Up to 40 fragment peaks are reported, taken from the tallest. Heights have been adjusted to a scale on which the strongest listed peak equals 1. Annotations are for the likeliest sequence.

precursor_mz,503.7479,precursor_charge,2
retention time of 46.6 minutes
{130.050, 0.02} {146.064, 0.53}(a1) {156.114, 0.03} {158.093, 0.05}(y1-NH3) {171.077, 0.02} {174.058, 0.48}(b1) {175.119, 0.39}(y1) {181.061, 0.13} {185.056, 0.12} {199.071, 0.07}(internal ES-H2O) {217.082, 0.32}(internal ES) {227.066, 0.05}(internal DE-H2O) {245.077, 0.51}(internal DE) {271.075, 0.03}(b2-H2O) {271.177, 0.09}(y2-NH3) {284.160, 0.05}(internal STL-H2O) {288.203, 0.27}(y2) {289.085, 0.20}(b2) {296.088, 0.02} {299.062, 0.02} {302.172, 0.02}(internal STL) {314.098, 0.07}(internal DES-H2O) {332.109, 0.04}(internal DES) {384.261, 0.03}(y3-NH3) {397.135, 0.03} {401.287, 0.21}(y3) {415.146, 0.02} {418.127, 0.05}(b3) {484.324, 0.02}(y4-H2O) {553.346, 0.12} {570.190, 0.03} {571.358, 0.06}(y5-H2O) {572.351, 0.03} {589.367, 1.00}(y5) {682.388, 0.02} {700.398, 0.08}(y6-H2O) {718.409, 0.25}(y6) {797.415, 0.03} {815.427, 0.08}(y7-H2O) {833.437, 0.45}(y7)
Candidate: (ac)-MDESTLLR, 0.99
PTMs: acetylation on the N-terminus | Chemical formula: C41H71N11O16S | Precursor mass error: +1.1 ppm | Explained intensity: 89% | Bond coverage: 6 of 7 | Protein: TraB domain-containing protein (TRABD, Q9H4I3) | Taxon: Homo sapiens | Measured neutral mass: 1005.481 Da | Stretches of unproven order: S4-T5

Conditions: The biological material was derived from Homo sapiens. Enzyme: trypsin. Dissociation method: HCD.